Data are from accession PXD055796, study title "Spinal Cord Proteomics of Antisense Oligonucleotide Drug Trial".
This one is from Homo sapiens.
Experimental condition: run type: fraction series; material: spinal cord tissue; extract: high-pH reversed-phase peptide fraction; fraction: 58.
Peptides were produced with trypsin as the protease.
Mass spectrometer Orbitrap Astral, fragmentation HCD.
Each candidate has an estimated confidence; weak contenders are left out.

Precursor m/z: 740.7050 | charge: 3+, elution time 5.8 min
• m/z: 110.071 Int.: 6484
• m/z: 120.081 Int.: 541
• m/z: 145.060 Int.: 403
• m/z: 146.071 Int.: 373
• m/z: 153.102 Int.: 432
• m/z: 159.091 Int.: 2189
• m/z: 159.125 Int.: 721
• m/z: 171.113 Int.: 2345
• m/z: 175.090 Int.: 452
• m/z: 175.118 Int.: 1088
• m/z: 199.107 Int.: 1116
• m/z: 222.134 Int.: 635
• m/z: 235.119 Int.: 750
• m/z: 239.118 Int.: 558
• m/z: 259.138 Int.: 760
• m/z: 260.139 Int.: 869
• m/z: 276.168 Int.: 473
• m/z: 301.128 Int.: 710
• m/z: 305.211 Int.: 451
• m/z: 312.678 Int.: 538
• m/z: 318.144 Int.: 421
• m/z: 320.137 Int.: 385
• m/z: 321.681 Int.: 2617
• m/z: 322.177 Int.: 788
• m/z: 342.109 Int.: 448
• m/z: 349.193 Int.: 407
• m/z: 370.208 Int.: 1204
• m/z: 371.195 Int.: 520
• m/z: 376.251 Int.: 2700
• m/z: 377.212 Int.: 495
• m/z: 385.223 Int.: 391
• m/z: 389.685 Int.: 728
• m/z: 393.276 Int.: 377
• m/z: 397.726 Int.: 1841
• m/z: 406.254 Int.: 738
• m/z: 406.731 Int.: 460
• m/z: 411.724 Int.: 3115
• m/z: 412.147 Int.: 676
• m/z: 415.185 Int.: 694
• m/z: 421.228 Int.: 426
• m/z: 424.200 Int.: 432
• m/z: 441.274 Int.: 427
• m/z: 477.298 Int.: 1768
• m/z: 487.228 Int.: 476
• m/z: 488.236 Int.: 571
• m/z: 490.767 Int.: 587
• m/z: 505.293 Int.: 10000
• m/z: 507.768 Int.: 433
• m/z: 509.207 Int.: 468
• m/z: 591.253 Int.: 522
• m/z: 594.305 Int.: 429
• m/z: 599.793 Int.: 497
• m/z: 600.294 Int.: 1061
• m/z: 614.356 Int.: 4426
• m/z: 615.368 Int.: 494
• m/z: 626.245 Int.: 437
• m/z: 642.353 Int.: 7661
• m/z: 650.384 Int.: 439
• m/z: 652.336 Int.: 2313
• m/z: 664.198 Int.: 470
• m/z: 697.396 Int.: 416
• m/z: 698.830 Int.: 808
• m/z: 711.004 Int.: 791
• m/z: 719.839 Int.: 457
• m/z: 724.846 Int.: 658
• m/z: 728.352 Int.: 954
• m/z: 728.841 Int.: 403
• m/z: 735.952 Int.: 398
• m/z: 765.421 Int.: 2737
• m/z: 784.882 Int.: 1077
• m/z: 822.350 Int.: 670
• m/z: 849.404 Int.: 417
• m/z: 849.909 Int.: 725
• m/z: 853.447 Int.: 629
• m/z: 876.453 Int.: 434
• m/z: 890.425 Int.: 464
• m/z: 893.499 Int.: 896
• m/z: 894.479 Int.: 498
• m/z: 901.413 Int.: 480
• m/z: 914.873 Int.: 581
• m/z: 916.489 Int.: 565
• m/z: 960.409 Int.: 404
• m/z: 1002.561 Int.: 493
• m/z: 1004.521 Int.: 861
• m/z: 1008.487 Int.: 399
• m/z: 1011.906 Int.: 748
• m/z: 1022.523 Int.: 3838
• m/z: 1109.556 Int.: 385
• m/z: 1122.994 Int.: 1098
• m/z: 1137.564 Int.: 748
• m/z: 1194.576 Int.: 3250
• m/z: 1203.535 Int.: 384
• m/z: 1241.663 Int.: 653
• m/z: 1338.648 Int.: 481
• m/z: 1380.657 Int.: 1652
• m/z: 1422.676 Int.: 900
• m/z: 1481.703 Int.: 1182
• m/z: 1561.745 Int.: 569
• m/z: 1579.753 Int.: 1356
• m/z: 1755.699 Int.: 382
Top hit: [+304.2071]-AEHPTWGDEQLFQTTR
Probability: 0.99
Matched intensity: 67% | Bonds covered: 14 of 15 | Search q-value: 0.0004 | Neutral mass: 2219.093 Da
Peaks accounted for: y1 175.118 | y2 276.168 | y3 377.212 | y5 652.336 | y6 765.421 | y7 893.499 | y8 1022.523 | y9 1137.564 | y10 1194.576 | y11 1380.657 | y12 1481.703 | b1 376.251 | b2 505.293 | b3 642.353 | b3 2+ 321.681 | b4 2+ 370.208 | b8 2+ 599.793 | b10 2+ 728.352 | b11 2+ 784.882 | y2-NH3 259.138 | y7-NH3 876.453 | y8-H2O 1004.521 | y13-NH3 1561.745 | b3-H2O 2+ 312.678 | b5-H2O 2+ 411.724 | b10-NH3 2+ 719.839 | b12-H2O 2+ 849.404 | b12-NH3 2+ 849.909 | a2 477.298 | a3 614.356 | internal PT-CO 171.113 | internal PT 199.107 | internal HP 235.119 | internal EQL 371.195 | imm H 110.071 | imm F 120.081 | imm W 159.091